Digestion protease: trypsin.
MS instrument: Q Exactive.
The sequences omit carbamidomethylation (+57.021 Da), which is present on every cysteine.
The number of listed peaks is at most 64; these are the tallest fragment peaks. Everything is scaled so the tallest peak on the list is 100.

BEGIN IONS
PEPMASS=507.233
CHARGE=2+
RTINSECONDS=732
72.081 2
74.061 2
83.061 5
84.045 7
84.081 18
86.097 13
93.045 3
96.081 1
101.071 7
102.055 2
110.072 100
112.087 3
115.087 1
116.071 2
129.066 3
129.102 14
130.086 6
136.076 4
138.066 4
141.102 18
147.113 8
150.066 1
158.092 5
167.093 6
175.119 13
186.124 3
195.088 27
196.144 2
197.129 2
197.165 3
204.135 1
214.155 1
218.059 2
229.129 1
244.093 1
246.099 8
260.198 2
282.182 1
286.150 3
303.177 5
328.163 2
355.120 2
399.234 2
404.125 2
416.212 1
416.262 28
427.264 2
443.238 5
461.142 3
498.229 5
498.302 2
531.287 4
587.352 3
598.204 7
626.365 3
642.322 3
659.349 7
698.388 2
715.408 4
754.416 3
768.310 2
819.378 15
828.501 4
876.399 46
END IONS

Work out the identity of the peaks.
84.045 (immonium Q-NH3) | 86.097 (immonium L/I) | 101.071 (immonium Q) | 110.072 (immonium H) | 112.087 (immonium R-NH3) | 129.066 (internal GA) | 158.092 (y1-NH3) | 167.093 (a2) | 175.119 (y1) | 195.088 (b2) | 218.059 (internal GC) | 229.129 (y2-NH3) | 244.093 (internal QD) | 286.150 (y3-NH3) | 303.177 (y3) | 355.120 (b3) | 399.234 (y4-NH3) | 404.125 (internal CQD) | 416.262 (y4) | 461.142 (internal GCQD) | 498.229 (prec-H2O++) | 531.287 (y5) | 598.204 (b5) | 642.322 (y6-NH3) | 659.349 (y6) | 768.310 (b7) | 819.378 (y7) | 876.399 (y8)

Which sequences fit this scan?
HGCQDIGAR, probability 99%

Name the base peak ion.
The identity of the m/z 110.072 peak is immonium H: the immonium ion of histidine.

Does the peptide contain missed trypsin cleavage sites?
Missed cleavages: none.